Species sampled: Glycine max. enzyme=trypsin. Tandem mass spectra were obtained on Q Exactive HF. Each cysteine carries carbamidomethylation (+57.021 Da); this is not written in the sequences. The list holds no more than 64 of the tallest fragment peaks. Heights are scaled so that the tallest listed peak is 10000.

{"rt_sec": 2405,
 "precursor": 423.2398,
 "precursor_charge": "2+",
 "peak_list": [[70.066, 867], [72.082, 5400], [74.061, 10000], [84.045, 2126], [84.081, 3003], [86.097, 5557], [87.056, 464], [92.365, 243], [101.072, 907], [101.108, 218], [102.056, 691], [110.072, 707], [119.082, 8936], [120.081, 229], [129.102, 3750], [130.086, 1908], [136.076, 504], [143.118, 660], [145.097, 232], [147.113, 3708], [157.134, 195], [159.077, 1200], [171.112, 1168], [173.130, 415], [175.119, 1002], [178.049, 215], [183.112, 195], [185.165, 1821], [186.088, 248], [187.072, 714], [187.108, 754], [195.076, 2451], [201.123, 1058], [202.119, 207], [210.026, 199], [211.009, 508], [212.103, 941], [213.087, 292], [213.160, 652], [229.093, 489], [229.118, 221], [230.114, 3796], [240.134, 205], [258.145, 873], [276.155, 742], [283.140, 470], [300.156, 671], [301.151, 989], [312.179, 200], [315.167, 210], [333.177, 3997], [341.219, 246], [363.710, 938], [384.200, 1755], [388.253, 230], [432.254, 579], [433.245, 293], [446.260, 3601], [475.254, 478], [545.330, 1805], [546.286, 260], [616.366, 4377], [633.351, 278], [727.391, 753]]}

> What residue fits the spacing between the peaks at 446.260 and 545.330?
Gap 99.070: valine (V), residue mass 99.068.

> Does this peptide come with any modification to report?
No, nothing to report.

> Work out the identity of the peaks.
147.113,y1 +K
276.155,y2 +E
333.177,y3 +G
446.260,y4 +L
545.330,y5 +V
616.366,y6 +A
230.114,b2 +TQ
301.151,b3 +A
129.102,y1-H2O
130.086,y1-NH3
258.145,y2-H2O
315.167,y3-H2O
363.710,y7-H2O(2+)
212.103,b2-H2O
213.087,b2-NH3
283.140,b3-H2O
74.061,a1
202.119,a2
143.118,AV-CO internal
159.077,GE-CO internal
171.112,AV internal
185.165,VL-CO internal
187.072,GE internal
213.160,VL internal
300.156,LGE internal
341.219,AVLG internal
72.082,V immonium
84.045,E-H2O immonium
84.081,K-NH3 immonium
86.097,L/I immonium
101.072,Q immonium
101.108,K immonium
102.056,E immonium

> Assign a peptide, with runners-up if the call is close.
TQAVLGEK [99%]

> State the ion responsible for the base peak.
At m/z 74.061 the ion is a1, which denotes the first residue (T), charge 1+, minus CO.

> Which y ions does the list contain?
y1, y2, y3, y4, y5 and y6.

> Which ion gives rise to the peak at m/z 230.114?
Ion: b2. m/z: 230.114. Corresponds to the first 2 residues (TQ), charge 1+.

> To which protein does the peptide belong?
KH type-2 domain-containing protein (LOC100800747, A0A0R0HSV1), residues 55 to 62 (shared; other genes: 8).